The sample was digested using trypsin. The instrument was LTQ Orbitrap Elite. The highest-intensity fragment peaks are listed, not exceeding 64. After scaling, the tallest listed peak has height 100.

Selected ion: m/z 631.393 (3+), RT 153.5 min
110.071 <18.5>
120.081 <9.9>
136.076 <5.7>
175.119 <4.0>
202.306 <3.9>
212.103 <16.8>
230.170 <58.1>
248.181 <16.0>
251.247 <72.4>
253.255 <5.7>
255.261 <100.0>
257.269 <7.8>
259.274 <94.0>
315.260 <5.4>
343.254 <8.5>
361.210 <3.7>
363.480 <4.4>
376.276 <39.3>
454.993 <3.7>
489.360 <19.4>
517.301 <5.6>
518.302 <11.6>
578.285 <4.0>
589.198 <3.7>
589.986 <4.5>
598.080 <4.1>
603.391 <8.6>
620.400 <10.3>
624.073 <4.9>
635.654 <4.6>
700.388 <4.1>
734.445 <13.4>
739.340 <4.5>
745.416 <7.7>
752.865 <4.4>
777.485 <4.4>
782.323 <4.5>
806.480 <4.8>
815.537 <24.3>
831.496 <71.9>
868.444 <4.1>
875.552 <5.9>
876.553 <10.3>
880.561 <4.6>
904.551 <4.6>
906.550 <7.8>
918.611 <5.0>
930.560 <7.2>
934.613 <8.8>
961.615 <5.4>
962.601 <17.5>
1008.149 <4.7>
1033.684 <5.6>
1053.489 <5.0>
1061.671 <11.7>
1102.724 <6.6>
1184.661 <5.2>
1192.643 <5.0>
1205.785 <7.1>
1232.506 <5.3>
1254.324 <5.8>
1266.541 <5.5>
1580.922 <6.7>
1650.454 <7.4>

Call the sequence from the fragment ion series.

A neutral mass of 1891.157 Da follows from the precursor at m/z 631.393 with charge 3+.

y ions: C-terminus first, starting mass water plus a proton (19.018):
y1 376.276: +357.258 = K(+229.16)
y2 489.360: +113.084 = L/I
y3 620.400: +131.040 = M
y4 734.445: +114.045 = N
y5 831.496: +97.051 = P
y6 930.560: +99.064 = V
The last y ion falls 961.60 short of MH+, which corresponds to residues left unassigned

b ladder, read from the N-terminal end, beginning with a proton (1.007):
b1 343.254: +342.247 = L/I with the terminal +229.16
b3 815.537: +472.283 = a gap that fits D + K(+229.16) (order open)
b4 962.601: +147.064 = F
b5 1061.671: +99.070 = V

These singly charged ions give only part of the sequence: [TMT6plex]-L(472.283 Da)FVPNMLK[TMT6plex]. I and L are not distinguished.

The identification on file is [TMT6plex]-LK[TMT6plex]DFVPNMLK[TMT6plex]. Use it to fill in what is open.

K[TMT6plex]D accounts for the 472.283 gap (calc. 472.285).
Whole peptide: calculated 1891.157 Da, measured 1891.157.

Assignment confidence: confident
Matched peaks: y_1 376.28, y_2 489.36, y_3 620.40, y_4 734.45, y_5 831.50, y_6 930.56, b_1 343.25, b_3 815.54, b_4 962.60, b_5 1061.67, a_1 315.26, a_4 934.61, a_5 1033.68, immonium F 120.08, whole tag 230.17